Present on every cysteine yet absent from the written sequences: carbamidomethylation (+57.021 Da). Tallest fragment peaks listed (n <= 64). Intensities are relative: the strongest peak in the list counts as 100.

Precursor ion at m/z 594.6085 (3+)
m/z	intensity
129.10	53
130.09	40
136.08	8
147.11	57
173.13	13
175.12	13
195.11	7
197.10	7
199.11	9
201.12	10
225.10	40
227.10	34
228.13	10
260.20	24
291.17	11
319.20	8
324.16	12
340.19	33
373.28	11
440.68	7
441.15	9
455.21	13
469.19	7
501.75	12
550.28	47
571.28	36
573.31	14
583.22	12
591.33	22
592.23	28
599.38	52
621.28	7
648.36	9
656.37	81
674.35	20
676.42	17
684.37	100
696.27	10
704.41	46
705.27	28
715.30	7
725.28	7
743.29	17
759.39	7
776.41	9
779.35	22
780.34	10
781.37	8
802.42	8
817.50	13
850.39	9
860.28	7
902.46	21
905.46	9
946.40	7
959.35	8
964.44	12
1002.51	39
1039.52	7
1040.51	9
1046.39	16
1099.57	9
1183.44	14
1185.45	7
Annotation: y1 = 147.11, y2 = 260.20, y3 = 373.28, y5 = 599.38, y8 = 902.46, y9 = 1039.52, b2 = 225.10, b3 = 324.16, b4 = 455.21, b6 = 743.29, b7^2 = 440.68, b8^2 = 469.19, b10 = 1183.44, b10^2 = 592.23, b12^2 = 705.27, y1-18 = 129.10, y1-17 = 130.09, b6-18 = 725.28, b10-18^2 = 583.22, b12-18^2 = 696.27, a2 = 197.10, a6 = 715.30, internal PEL = 340.19, internal HGMD = 441.15
Rank 1: HSVMCQHGMDPELIK
Assignment confidence: very strong
Elemental formula: C74H120N22O23S3; Precursor mass error: -1.2 ppm; Intensity explained: 41%; Bonds covered: 10 of 14; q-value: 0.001; Source protein: Unconventional myosin-Va (Myo5a, Q99104); Organism: Mus musculus; Observed mass: 1780.804 Da; Order not fixed by the main ion series: H1-S2, C5-Q6, M9-D10, P11-E12

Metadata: The analysed material came from Mus musculus. Proteolysis was carried out with trypsin. Analysis was carried out on Q Exactive Plus.